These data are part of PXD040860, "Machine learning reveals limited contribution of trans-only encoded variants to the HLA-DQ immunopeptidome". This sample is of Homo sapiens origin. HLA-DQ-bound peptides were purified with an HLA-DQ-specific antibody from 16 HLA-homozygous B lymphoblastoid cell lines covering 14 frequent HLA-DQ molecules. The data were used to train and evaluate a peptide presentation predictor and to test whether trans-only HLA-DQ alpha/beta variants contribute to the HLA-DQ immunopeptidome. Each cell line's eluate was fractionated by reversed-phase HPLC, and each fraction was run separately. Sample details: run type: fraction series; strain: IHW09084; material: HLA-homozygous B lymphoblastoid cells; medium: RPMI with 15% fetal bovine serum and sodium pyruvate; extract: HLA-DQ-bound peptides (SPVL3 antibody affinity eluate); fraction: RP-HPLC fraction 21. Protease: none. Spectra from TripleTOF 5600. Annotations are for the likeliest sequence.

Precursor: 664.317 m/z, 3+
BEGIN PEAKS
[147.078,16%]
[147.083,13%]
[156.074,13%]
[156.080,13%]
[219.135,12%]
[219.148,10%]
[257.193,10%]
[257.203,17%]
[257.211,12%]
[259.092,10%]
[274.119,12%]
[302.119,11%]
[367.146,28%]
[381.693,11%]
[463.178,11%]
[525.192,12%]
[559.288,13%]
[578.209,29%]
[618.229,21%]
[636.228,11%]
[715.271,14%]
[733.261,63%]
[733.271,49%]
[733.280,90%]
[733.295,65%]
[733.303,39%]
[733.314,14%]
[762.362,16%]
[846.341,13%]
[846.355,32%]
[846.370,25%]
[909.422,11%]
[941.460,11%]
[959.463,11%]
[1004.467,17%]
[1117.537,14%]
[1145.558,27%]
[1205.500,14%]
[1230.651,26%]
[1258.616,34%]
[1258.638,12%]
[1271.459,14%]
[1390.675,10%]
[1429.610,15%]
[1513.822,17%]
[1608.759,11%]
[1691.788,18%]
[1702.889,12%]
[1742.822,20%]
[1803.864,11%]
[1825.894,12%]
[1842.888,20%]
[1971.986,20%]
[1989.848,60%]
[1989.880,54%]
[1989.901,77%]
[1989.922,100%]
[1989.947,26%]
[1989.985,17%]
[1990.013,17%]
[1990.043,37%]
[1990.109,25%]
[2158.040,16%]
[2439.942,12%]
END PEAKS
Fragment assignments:
- y1, 156.074
- y5, 636.228
- y6, 733.280
- y6²⁺, 367.146
- y8, 959.463
- b7, 846.370
- b9, 1145.558
- b10, 1258.638
- y6-H2O, 715.271
- b15-H2O²⁺, 909.422
ID: DKEETKDWILPSDYDH (0.90)
Mods: none | Calculated mass: 1989.8956 Da | Cleavages seen: 6 of 15 | Order not fixed by the main ion series: D1-D7, S12-D15